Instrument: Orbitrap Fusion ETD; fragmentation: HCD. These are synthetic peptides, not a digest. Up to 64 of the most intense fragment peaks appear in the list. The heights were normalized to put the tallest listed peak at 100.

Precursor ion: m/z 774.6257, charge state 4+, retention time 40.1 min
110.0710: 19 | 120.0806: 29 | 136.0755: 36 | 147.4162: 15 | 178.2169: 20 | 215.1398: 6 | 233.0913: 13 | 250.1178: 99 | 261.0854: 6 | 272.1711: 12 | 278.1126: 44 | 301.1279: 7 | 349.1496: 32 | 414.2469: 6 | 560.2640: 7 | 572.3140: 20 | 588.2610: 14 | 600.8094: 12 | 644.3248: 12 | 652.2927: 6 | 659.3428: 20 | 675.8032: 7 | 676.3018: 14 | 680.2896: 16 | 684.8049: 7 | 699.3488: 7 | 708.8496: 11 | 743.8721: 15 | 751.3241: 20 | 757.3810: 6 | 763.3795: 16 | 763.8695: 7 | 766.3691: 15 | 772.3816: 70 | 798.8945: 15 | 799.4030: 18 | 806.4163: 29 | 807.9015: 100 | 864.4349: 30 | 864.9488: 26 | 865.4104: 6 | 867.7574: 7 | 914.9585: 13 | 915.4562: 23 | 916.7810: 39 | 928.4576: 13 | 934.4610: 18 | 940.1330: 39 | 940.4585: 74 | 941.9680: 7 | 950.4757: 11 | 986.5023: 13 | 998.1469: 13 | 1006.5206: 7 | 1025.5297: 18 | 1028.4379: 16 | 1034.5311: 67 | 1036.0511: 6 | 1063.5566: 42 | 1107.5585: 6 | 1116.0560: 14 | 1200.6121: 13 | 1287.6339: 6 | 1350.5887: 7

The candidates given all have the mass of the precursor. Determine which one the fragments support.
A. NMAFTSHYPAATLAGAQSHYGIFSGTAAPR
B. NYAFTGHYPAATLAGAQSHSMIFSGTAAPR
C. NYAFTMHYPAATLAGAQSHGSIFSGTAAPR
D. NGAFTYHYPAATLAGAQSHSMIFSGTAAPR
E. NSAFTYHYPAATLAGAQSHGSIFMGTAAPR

Which one? C, NYAFTMHYPAATLAGAQSHGSIFSGTAAPR. Totals of matched b and y ions: 6 for A, 8 for B, 24 for C, 5 for D and 4 for E.

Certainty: 0.99
Fragment assignments:
110.0710: H immonium
120.0806: F immonium
136.0755: Y immonium
215.1398: internal-TL
233.0913: internal-TM
250.1178: a2
261.0854: b2-NH3
272.1711: y2
278.1126: b2
301.1279: internal-HY
349.1496: b3
414.2469: y4
572.3140: y6
600.8094: y12^2
644.3248: y13^2
659.3428: y7
675.8032: b12-H2O^2
676.3018: b12-NH3^2
684.8049: b12^2
699.3488: y14-H2O^2
743.8721: y15^2
763.3795: y16-H2O^2
763.8695: y16-NH3^2
772.3816: y16^2
798.8945: y17-H2O^2
799.4030: y17-H2O^2 13C
806.4163: y8
807.9015: y17^2
864.4349: y18^2
864.9488: y18^2 13C
914.9585: y19^2
915.4562: y19^2 13C
940.1330: y28^3
940.4585: y28^3 13C
941.9680: y20-NH3^2
950.4757: y20^2
1006.5206: y10
1025.5297: y22-H2O^2
1028.4379: b8
1034.5311: y22^2
1063.5566: y11
1107.5585: y23-NH3^2
1116.0560: y23^2
1200.6121: y12
1287.6339: y13
1350.5887: b12-H2O